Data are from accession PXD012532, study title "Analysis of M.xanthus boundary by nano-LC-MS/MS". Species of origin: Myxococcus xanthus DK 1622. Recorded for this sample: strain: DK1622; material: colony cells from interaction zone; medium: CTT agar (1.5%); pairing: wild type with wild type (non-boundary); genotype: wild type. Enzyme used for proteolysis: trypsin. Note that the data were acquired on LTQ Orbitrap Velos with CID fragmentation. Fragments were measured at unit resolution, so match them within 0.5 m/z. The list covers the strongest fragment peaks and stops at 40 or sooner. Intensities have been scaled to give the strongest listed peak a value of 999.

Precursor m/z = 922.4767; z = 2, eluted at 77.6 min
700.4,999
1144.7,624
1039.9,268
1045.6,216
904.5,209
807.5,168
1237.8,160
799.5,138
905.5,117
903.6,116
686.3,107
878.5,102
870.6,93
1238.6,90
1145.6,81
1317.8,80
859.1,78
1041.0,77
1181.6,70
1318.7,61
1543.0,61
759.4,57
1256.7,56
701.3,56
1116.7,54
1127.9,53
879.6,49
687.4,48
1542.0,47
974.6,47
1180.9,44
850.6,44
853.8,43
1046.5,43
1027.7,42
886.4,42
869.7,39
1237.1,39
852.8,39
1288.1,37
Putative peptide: EVVFIEEQAVPEGIER
P(correct): 90%
Precursor error: +1.4 ppm; Backbone bonds with an ion: 4 of 15; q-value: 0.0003; Observed mass: 1842.939 Da; Order not fixed by the main ion series: E1-I5, E6-Q8, P11-R16
Identified fragments: 700.4 = y6, 1144.7 = b10, 1045.6 = b9, 799.5 = y7, 870.6 = y8, 1145.6 = b10 M+1, 1256.7 = y11, 701.3 = y6 M+1, 1116.7 = a10, 974.6 = b8, 1046.5 = b9 M+1, 1027.7 = b9-H2O